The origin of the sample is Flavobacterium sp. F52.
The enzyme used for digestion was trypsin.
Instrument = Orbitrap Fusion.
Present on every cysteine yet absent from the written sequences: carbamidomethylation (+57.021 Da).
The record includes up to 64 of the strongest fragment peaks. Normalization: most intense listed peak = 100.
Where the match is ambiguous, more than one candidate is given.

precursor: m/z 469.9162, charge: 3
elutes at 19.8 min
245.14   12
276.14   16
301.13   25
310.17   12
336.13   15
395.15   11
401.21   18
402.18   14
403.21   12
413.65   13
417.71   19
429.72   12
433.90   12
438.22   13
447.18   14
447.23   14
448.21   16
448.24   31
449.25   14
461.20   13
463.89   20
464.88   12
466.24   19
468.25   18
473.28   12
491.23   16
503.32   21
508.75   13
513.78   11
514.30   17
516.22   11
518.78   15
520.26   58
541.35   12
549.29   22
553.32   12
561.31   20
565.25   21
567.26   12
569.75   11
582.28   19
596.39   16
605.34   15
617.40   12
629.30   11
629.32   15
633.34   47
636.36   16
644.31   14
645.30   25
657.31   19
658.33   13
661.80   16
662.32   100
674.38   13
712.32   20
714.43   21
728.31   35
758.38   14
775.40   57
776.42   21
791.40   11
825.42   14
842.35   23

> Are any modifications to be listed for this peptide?
Yes, it is modified: oxidation on M1.

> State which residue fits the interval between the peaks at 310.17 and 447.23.
Gap: 137.06 | Match: histidine (H) | Residue mass: 137.06

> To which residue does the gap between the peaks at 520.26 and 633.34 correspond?
The two peaks differ by 113.08; this matches leucine or isoleucine (L/I), residue mass 113.08.

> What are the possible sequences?
M[Oxidation]KPFILNTHYK [98%]

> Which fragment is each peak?
662.32 y5; 520.26 b4; 775.40 y6; 633.34 b5; 645.30 y5-NH3; 466.24 int LNTH; 276.14 b2; 605.34 a5; 644.31 y5-H2O; 447.23 y3; 758.38 y6-NH3; 402.18 int THY; 310.17 y2; 516.22 int NTHY